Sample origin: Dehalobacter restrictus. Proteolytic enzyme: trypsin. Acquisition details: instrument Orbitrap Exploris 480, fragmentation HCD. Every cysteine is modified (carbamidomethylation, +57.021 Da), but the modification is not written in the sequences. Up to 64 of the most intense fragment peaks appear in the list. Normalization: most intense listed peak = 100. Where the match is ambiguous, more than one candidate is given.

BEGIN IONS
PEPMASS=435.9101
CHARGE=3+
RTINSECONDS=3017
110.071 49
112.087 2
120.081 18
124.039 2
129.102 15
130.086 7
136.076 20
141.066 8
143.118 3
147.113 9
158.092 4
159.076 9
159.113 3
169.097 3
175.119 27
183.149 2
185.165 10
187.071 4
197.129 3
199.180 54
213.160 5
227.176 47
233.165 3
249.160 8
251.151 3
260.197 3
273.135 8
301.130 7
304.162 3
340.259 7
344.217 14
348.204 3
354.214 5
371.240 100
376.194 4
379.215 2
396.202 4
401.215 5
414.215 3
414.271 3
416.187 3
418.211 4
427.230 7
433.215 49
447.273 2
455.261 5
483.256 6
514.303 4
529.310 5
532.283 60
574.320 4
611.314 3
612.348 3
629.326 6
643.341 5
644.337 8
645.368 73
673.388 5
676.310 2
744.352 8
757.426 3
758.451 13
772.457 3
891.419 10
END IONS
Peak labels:
147.113	y1 +K
260.197	y2 +I
574.320	y5 +AEN
673.388	y6 +V
772.457	y7 +V
455.261	y8 2+ +H
187.071	b2 +GE
129.102	y1-H2O
130.086	y1-NH3
159.076	a2
110.071	imm H
Candidate peptides: {"GEPLHVVAENIK": 0.90}
Theoretical neutral mass: 1304.7089 Da
Precursor error: -0.3 ppm
Matched intensity: 14%
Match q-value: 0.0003
Source protein: UPF0210 protein GQ588_01910 (GQ588_01910, A0A857DFM0)
Organism: Dehalobacter restrictus